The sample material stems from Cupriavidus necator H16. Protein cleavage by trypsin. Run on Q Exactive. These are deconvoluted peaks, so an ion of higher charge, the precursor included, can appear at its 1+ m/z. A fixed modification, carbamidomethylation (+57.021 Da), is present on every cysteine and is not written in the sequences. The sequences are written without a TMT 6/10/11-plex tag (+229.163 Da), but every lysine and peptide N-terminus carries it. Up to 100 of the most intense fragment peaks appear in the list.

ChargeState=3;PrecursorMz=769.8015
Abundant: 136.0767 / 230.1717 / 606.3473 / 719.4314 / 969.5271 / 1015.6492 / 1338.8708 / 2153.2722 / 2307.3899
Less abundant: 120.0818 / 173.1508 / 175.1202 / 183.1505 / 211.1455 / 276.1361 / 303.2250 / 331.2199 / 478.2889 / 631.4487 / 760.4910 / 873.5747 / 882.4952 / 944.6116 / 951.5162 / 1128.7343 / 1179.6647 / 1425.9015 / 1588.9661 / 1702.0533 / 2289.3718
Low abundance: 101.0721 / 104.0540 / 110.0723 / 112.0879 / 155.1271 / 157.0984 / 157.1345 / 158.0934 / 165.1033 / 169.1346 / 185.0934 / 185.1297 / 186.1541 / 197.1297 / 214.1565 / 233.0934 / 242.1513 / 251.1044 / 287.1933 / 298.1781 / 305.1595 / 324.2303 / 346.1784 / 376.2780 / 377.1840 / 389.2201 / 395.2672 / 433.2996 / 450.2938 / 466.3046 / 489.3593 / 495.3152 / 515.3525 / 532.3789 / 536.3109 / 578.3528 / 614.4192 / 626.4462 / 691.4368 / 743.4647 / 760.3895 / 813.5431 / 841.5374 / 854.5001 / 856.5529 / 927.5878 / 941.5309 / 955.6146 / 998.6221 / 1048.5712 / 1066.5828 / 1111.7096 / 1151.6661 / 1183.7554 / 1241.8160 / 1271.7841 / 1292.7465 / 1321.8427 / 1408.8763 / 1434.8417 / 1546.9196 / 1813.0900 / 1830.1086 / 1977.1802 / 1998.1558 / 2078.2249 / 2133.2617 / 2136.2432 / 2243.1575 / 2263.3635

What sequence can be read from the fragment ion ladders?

Precursor m/z = 769.8015, charge = 3+, neutral mass = 2306.383 Da.

In the y series, reading runs from the C-terminus and begins at water plus a proton (19.018):
y1 175.1202: +156.1024 = R
y2 532.3789: +357.2587 = K(+229.16)
y3 631.4487: +99.0698 = V
y4 760.4910: +129.0423 = E
y5 873.5747: +113.0837 = L/I
y6 944.6116: +71.0369 = A
y7 1015.6492: +71.0376 = A
y8 1128.7343: +113.0851 = L/I
y9 1241.8160: +113.0817 = L/I
y10 1338.8708: +97.0548 = P
y11 1425.9015: +87.0307 = S
y12 1588.9661: +163.0646 = Y
y13 1702.0533: +113.0872 = L/I
y14 1830.1086: +128.0553 = Q
y15 1977.1802: +147.0716 = F
Remaining mass between the last y ion and MH+: 330.21 = T with the terminal +229.16

b series (read from the N-terminus; start 1.007, a proton):
b1 331.2199: +330.2126 = T with the terminal +229.16
b2 478.2889: +147.0690 = F
b3 606.3473: +128.0584 = Q
b4 719.4314: +113.0841 = L/I
b5 882.4952: +163.0638 = Y
b6 969.5271: +87.0319 = S
b7 1066.5828: +97.0557 = P
b8 1179.6647: +113.0819 = L/I
b9 1292.7465: +113.0818 = L/I
b 2133.2617: +840.5152 = an unresolved gap
What remains between the final b ion and the whole peptide (MH+, less water)? 156.12 = R

The peptide comes out as TFQLYSPLIAAIEVKR, calculated mass 2306.377 Da. Note that the steps do not separate L from I.

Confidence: very high, 99%
Fragment matches: p (2307.3899) | b3 (606.3473) | y10 (1338.8708) | b4 (719.4314) | whole tag (230.1717) | b6 (969.5271) | y7 (1015.6492) | Imm-Y (136.0767) | b6-18 (951.5162) | b5 (882.4952) | y11 (1425.9015) | y1 (175.1202) | y6 (944.6116) | y8 (1128.7343) | b1 (331.2199) | y12 (1588.9661) | y3 (631.4487) | b8 (1179.6647) | b2 (478.2889) | Imm-F (120.0818) | int PL-28 (183.1505) | int PL (211.1455) | int FQ (276.1361) | y5 (873.5747) | a1 (303.2250) | y13 (1702.0533) | y4 (760.4910) | a3 (578.3528) | y7-17 (998.6221) | a4 (691.4368) | y15 (1977.1802) | y4-17 (743.4647) | int SPL (298.1781) | y9 (1241.8160) | y14 (1830.1086) | int PLI (324.2303) | Imm-Q (101.0721) | a5 (854.5001) | y2-17 (515.3525) | a2 (450.2938) | b7-18 (1048.5712) | b15 (2133.2617) | y3-17 (614.4192) | y6-17 (927.5878) | b9 (1292.7465) | int SP (185.0934) | y5-17 (856.5529) | int FQL (389.2201) | int YS-18 (233.0934) | int YS (251.1044) | int IA (185.1297) | Imm-R-17 (112.0879) | a6 (941.5309) | int QL-28 (214.1565) | int QL (242.1513) | int PLIA (395.2672) | y10-17 (1321.8427) | y8-17 (1111.7096) | y14-17 (1813.0900) | y2 (532.3789) | y1-17 (158.0934) | int IA-28 (157.1345) | int PLIAA (466.3046) | int SP-28 (157.0984) | b7 (1066.5828) | a8 (1151.6661) | y11-17 (1408.8763)